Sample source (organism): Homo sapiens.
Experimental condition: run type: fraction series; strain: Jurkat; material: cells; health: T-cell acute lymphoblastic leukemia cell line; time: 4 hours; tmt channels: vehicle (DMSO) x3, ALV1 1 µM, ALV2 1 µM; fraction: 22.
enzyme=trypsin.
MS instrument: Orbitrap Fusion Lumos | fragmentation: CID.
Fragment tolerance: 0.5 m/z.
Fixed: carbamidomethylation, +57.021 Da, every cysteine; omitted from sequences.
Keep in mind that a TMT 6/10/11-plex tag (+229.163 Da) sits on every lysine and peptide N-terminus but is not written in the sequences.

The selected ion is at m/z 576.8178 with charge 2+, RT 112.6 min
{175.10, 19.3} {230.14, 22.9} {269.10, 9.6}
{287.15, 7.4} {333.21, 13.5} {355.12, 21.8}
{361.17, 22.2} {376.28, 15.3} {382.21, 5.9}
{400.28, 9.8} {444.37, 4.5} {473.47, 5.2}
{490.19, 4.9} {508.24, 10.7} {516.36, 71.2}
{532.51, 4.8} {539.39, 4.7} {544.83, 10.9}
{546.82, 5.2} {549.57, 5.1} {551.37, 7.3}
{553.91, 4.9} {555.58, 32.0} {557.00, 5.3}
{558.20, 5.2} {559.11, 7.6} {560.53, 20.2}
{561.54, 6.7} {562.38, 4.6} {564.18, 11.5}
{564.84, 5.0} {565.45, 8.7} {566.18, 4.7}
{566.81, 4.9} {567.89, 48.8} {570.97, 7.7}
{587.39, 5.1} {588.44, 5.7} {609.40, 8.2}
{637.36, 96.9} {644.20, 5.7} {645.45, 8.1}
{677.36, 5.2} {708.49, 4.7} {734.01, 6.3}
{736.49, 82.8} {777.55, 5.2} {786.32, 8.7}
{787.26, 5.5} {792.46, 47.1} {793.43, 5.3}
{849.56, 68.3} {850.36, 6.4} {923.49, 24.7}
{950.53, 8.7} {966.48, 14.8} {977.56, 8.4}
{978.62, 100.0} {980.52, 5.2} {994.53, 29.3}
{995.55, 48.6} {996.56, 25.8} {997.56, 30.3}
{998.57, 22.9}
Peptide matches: {"MFEVLER": "very high"}
Mods: only the fixed ones
Molecular formula: C49[13C]4H86N11[15N]O14S
Monoisotopic mass: 1151.6212 Da
Error: -0.1 ppm
Intensity explained: 55%
Bonds covered: 6 of 6
From protein: Protein polybromo-1 (PBRM1, Q86U86)
Stretches of unproven order: none
Explained peaks:
175.10  y1
287.15  y2-17
333.21  a1
361.17  b1
400.28  y3-17
490.19  b2-18
508.24  b2
516.36  y4
567.89  precursor-18(2+)
609.40  a3
637.36  b3
645.45  y5
708.49  a4
736.49  b4
792.46  y6
793.43  y6 13C
849.56  b5
950.53  a6
978.62  b6